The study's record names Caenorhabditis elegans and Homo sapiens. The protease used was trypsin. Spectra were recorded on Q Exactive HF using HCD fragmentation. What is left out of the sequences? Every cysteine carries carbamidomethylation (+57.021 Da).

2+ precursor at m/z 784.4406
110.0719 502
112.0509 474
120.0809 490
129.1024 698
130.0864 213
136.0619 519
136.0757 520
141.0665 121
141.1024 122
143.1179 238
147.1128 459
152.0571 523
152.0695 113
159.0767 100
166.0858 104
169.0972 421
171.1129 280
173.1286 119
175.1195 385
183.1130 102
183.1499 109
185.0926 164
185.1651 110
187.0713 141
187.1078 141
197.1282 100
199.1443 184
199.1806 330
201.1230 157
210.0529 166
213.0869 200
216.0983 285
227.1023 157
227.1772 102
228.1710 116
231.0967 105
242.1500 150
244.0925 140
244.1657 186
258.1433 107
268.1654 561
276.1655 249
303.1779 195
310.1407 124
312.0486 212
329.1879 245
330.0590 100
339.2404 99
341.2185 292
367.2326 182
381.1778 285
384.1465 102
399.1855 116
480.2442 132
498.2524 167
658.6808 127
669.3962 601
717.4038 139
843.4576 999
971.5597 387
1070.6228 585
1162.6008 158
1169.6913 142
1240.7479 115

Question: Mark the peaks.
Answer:
175.12,y1 +R
276.17,y2 +T
843.46,y7
971.56,y8 +K
1070.62,y9 +V
1169.69,y10 +V
1240.75,y11 +A
669.40,y12(2+) +P
231.10,b2 +ET
399.19,b4 +PA
498.25,b5 +V
213.09,b2-H2O
310.14,b3-H2O
381.18,b4-H2O
480.24,b5-H2O
268.17,internal PAV
367.23,internal PAVV

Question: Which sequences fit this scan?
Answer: ETPAVVKPVIEETR - 0.99

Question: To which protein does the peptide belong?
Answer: Kettin homolog (ketn-1, V6CLP5, Caenorhabditis elegans), residues 4441 to 4454.